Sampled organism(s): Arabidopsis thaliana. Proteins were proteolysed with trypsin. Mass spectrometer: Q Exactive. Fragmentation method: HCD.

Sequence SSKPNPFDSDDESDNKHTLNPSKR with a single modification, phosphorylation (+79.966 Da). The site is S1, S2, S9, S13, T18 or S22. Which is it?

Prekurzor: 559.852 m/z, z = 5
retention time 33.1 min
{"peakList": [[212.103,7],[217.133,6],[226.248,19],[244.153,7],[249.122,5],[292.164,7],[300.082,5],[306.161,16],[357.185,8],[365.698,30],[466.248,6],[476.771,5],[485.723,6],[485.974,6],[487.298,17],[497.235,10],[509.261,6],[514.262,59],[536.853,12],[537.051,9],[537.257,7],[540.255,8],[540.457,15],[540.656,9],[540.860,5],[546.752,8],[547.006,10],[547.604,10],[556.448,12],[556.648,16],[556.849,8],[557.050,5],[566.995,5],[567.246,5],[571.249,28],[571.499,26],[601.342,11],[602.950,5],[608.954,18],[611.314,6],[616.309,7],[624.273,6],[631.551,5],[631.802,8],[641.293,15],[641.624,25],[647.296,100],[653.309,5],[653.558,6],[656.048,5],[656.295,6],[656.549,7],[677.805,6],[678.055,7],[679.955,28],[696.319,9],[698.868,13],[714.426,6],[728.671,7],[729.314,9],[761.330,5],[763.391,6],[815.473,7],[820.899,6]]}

The modification sits at S9, so the peptide is SSKPNPFDS(+79.97)DDESDNKHTLNPSKR. Take y13³⁺ at 509.261, y14³⁺ at 547.604 and y12²⁺ at 698.868: this evidence fits S9 and not S13. Localization to S9 is in line with b6²⁺ at 306.161, b5 at 514.262 and y17³⁺ at 679.955; localization to S2 is not. The modification must be on S9, not on S1, to fit b6²⁺ at 306.161, b5 at 514.262 and y17³⁺ at 679.955.

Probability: 0.99
Annotated peaks:
487.298	y4
244.153	y4²⁺
601.342	y5
714.426	y6
815.473	y7
476.771	y8²⁺
698.868	y12²⁺
466.248	y12³⁺
763.391	y13²⁺
509.261	y13³⁺
820.899	y14²⁺
547.604	y14³⁺
679.955	y17³⁺
761.330	y19³⁺
514.262	b5
611.314	b6
306.161	b6²⁺
497.235	b5-NH3
249.122	b5-NH3²⁺
540.255	parent-H3PO4⁵⁺
556.448	parent-NH3⁵⁺
571.249	int. PNPFD
540.457	parent-H3PO4⁵⁺ M+1
540.656	parent-H3PO4⁵⁺ M+2
540.860	parent-H3PO4⁵⁺ M+3
556.648	parent-NH3⁵⁺ M+1
556.849	parent-NH3⁵⁺ M+2
557.050	parent-NH3⁵⁺ M+3